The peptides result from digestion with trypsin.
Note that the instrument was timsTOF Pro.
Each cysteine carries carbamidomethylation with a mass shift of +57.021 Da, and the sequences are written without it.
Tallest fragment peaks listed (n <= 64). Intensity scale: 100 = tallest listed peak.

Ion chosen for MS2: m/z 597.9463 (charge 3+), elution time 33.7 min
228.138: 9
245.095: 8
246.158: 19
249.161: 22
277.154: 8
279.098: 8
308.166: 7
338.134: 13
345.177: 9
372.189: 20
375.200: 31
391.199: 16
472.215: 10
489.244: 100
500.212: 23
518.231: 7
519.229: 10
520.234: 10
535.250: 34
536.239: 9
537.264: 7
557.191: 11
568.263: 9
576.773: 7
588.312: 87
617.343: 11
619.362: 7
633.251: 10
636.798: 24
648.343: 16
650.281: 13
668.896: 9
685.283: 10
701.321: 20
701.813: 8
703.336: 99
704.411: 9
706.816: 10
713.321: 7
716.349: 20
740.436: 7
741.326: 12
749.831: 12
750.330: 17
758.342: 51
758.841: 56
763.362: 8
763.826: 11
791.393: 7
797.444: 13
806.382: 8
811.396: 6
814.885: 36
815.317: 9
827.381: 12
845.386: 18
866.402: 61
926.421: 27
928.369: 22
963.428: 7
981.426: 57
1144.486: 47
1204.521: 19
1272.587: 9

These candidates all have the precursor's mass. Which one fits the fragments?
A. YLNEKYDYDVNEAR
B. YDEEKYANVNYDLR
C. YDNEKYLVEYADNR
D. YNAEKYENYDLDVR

Answer: A
Matched b and y ion counts: 20 for A, 2 for B, 5 for C and 1 for D.

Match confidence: very strong, 99%
Labelled peaks: y2 (246.158), a2 (249.161), b2 (277.154), internal YD (279.098), internal NEK (372.189), y3 (375.200), b3 (391.199), y4-NH3 (472.215), y4 (489.244), b4 (520.234), internal NEKY (535.250), b8-H2O 2+ (536.239), internal YDYD (557.191), y5 (588.312), y10 2+ (636.798), b5 (648.343), y11 2+ (701.321), y6 (703.336), y12-NH3 2+ (749.831), y12-NH3 2+ isotope (750.330), y12 2+ (758.342), y12 2+ isotope (758.841), y13-NH3 2+ (806.382), b6 (811.396), y13 2+ (814.885), y7 (866.402), b7 (926.421), y8-H2O (963.428), y8 (981.426), y9 (1144.486), b9 (1204.521), y10 (1272.587)